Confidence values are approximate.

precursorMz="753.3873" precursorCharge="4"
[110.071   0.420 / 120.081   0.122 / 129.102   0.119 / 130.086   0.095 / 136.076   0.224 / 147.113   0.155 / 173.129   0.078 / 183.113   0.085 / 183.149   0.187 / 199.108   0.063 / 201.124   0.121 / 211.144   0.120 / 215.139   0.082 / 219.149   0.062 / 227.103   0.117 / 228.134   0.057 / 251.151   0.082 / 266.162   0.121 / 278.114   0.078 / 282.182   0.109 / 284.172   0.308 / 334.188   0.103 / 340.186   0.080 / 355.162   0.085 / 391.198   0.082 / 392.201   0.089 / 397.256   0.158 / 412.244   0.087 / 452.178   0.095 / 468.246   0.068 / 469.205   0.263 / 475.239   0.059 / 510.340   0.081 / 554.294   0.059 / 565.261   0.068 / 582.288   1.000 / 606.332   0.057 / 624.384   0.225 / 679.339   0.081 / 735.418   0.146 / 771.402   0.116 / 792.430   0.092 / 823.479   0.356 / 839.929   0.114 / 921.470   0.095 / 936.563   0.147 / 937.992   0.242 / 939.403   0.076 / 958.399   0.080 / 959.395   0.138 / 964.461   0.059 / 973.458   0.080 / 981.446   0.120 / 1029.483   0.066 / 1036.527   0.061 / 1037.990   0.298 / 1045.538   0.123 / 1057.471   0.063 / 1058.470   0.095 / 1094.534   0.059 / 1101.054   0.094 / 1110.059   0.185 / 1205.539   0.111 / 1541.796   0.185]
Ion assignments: 110.071: immonium H; 129.102: y1-18; 130.086: y1-17; 136.076: immonium Y; 147.113: y1; 183.149: a2; 199.108: internal-TP; 211.144: b2; 227.103: internal-PE; 228.134: internal-NI; 251.151: internal-LH; 266.162: y2-18; 284.172: y2; 334.188: internal-PVH; 340.186: b3; 355.162: internal-PEGA; 397.256: y3; 412.244: y7(2+); 468.246: b5; 469.205: internal-PEGAN; 510.340: y4; 554.294: a6; 565.261: b6-17; 582.288: b6; 624.384: y5; 679.339: b7; 735.418: y6-17; 771.402: y13(2+); 792.430: b8; 823.479: y7; 839.929: y14(2+); 921.470: b9; 936.563: y8; 937.992: y16(2+); 964.461: b18-18(2+); 1029.483: b19-17(2+); 1036.527: y18-18(2+); 1037.990: b19(2+); 1045.538: y18(2+); 1094.534: b20(2+); 1101.054: y19-18(2+); 1110.059: y19(2+); 1541.796: y13
Best candidate: IPEGANPLENTPVHPESYELAQNILHK (confident)
Molecular formula: C134H208N36O43; Calculated monoisotopic mass: 3009.5196 Da; Precursor mass error: +0.2 ppm; Share of listed intensity explained: 78%; Backbone bonds with an ion: 17 of 26; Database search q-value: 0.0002; Observed mass: 3009.520 Da; Stretches of unproven order: I1-P2, G4-A5, N10-T11, P12-V13, P15-E19, A21-Q22

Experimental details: Cleaved with trypsin. Fragmentation was carried out by HCD, with Orbitrap Exploris 480 as the instrument.